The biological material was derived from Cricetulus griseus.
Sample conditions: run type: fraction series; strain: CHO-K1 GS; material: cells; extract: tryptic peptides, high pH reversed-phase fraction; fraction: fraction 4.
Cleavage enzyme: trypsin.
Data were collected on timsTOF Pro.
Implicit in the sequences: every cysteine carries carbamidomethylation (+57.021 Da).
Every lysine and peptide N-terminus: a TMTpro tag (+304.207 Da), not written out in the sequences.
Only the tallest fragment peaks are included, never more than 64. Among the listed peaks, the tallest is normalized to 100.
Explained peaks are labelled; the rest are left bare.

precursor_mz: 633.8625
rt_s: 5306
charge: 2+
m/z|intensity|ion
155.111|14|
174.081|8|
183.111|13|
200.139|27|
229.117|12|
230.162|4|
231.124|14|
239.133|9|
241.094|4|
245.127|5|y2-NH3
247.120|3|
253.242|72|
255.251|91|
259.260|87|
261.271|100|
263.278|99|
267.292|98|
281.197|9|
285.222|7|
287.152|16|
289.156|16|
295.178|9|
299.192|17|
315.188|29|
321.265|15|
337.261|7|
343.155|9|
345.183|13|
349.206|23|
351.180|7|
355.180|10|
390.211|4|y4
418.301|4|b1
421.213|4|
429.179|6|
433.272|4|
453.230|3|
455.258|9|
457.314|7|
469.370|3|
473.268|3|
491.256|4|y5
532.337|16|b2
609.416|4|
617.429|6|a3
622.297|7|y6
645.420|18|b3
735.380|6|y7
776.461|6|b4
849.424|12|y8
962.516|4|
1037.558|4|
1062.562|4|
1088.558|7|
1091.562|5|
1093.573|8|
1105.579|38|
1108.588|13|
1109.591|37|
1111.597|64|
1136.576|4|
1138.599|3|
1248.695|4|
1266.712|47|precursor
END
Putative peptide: LNIMTAGSR
How sure: fairly high, 90%
Bond coverage: 5 of 8
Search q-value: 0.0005
Protein: Catalase (Cat, G3GYY6)
Protein's organism: Cricetulus griseus
Stretches of unproven order: A6-R9